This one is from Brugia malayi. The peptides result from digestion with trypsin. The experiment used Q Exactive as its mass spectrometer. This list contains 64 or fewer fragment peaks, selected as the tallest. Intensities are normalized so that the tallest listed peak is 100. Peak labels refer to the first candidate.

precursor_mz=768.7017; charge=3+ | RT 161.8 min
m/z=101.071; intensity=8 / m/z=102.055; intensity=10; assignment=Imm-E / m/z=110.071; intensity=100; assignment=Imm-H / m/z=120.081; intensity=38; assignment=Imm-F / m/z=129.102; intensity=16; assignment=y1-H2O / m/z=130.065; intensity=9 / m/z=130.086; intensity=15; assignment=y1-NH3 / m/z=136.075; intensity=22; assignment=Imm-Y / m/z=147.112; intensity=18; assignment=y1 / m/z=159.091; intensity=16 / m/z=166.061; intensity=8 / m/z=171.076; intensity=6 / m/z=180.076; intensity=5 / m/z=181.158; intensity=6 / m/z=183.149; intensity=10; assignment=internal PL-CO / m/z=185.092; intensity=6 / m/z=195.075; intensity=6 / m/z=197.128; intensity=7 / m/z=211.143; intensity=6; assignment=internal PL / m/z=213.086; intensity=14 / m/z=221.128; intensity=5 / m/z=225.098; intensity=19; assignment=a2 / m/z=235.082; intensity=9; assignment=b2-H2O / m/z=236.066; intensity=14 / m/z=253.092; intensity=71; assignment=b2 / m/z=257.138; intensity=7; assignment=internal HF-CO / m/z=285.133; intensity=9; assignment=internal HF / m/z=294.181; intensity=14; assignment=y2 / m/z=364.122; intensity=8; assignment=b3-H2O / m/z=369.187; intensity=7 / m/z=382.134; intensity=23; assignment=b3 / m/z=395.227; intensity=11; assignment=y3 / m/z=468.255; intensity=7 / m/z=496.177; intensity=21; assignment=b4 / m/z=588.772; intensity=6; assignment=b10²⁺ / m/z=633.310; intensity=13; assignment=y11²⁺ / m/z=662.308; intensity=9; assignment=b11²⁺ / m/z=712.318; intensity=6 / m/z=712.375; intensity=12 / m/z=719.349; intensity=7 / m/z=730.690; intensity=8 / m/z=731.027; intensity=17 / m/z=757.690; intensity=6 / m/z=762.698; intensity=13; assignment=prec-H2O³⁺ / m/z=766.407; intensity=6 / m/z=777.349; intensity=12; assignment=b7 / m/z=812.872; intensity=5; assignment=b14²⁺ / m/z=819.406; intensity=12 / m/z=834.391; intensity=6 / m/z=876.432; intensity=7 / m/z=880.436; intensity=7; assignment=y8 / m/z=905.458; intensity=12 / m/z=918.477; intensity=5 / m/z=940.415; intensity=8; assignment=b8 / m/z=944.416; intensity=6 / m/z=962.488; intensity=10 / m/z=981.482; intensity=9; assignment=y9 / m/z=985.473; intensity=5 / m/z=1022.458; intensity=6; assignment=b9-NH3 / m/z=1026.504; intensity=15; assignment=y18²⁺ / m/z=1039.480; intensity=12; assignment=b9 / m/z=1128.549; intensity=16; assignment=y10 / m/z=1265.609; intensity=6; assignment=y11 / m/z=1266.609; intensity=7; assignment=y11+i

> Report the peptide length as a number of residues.
Residues: 20.

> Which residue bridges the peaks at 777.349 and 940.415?
Difference 163.066, in line with tyrosine (Y) (residue mass 163.063).

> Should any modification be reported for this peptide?
No.

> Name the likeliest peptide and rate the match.
#1 DHENPLAYVHFTAEGEVTFK	0.99

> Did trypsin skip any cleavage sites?
No missed sites.

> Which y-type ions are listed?
y1, y2, y3, y8, y9, y10, y11 and y18.

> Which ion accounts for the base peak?
m/z 110.071 corresponds to Imm-H, i.e. the immonium ion of histidine.